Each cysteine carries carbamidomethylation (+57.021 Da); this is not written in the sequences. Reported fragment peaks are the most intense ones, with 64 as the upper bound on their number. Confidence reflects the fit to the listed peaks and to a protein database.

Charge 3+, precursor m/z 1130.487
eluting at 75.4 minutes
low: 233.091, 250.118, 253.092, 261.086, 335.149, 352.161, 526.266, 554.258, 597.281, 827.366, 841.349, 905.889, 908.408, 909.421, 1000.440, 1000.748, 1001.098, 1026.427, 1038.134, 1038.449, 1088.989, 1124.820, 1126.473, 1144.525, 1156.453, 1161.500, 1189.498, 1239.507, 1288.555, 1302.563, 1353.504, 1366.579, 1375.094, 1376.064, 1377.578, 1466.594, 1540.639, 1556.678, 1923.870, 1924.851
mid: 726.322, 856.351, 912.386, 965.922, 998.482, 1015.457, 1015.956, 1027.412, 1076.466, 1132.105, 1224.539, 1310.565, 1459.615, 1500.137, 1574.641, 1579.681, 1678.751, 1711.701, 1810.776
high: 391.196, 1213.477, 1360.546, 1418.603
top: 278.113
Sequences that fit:
1. YNIYSEGDCHNLIVHDVFGEDADEYVCR: 0.99
Modified residues: only the fixed ones | Molecular formula: C146H209N39O51S2 | Measured neutral mass: 3388.439 Da
Interpreted peaks: b2+ (278.113); y11+ (1360.546); y10+ (1213.477); b3+ (391.196); y24++ (1418.603); y25++ (1500.137); y13+ (1574.641); y7+ (912.386); y12+ (1459.615); y5+ (726.322); y14+ (1711.701); y14++ (856.351); y22++ (1310.565); y8+ (1027.412); b16++ (965.922); b14+ (1678.751); y15+ (1810.776); b17++ M+1 (1015.956); b13+ (1579.681); y20++ (1224.539); b17++ (1015.457); y4+ (597.281); b12+ (1466.594); y23++ (1375.094); y9+ (1156.453); y6+ (841.349); b2-NH3+ (261.086); prec-NH3+++ (1124.820); internal-VHD (352.161); y26++ (1556.678); internal-HD (253.092); y23-NH3++ (1366.579); y15++ (905.889); y19++ (1144.525); a2+ (250.118); b18++ (1088.989); b15++ (908.408); b4+ (554.258); y2+ (335.149); a4+ (526.266); b11+ (1353.504); y16+ (1923.870)

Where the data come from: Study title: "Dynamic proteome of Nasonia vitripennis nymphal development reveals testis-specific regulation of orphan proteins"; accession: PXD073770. The sample derives from Nasonia vitripennis. Digested with trypsin. Instrument used: Q Exactive HF.